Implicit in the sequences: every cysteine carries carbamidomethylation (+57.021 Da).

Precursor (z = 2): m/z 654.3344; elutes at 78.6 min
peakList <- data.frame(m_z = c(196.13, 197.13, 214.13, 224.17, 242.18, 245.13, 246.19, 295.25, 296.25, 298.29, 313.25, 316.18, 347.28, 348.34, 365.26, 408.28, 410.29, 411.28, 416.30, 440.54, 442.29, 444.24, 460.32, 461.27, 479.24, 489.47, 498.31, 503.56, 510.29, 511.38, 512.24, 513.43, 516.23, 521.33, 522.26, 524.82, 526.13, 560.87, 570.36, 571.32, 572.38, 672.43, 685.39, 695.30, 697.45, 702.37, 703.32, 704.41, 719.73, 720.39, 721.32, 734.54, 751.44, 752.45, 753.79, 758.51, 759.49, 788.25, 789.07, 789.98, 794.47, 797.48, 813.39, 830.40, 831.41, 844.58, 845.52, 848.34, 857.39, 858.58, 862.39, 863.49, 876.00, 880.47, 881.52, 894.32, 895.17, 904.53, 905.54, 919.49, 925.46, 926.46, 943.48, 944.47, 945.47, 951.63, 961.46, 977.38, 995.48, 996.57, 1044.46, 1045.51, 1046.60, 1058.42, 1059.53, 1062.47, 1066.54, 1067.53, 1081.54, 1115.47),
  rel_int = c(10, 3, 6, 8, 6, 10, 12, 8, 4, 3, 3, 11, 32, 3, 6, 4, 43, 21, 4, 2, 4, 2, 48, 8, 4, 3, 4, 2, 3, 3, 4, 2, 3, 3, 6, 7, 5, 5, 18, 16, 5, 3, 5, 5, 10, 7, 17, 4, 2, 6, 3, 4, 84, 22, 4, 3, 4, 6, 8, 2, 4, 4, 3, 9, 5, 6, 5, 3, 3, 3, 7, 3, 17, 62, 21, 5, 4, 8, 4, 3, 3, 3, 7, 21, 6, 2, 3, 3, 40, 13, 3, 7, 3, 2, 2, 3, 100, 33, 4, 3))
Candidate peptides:
#1 QIADEYQLTAR - 0.99
PTMs: none; Formula: C56H90N16O20; Calculated monoisotopic mass: 1306.6517 Da; Precursor mass error: +1.9 ppm; Intensity explained: 67%; From protein: HTH cro/C1-type domain-containing protein (B9G79_10245, A0A1Z3N8X2); Observed mass: 1306.654 Da
Peaks accounted for: y2 at 246.19; y3 at 347.28; y4 at 460.32; y6 at 751.44; y7 at 880.47; y8 at 995.48; y9 at 1066.54; b2 at 242.18; b3 at 313.25; b6 at 720.39; b7 at 848.34; b8 at 961.46; b9 at 1062.47; y4-H2O at 442.29; y5-H2O at 570.36; b2-H2O at 224.17; b4-H2O at 410.29; b6-H2O at 702.37; b6-NH3 at 703.32; b7-H2O at 830.40; b8-H2O at 943.48; b8-NH3 at 944.47; b9-H2O at 1044.46; b9-NH3 at 1045.51; b10-H2O at 1115.47; a2 at 214.13; y4 iso1 at 461.27; b6-NH3 iso1 at 704.41; b6 iso1 at 721.32; y6 iso1 at 752.45; y7 iso1 at 881.52; b8-NH3 iso1 at 945.47; y8 iso1 at 996.57; b9-NH3 iso1 at 1046.60; y9 iso1 at 1067.53

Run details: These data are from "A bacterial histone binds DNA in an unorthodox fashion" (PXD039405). The protein sample was treated with trypsin for digestion. Tandem mass spectra were obtained by CID. The fragment scans are low resolution (about ±0.5 m/z).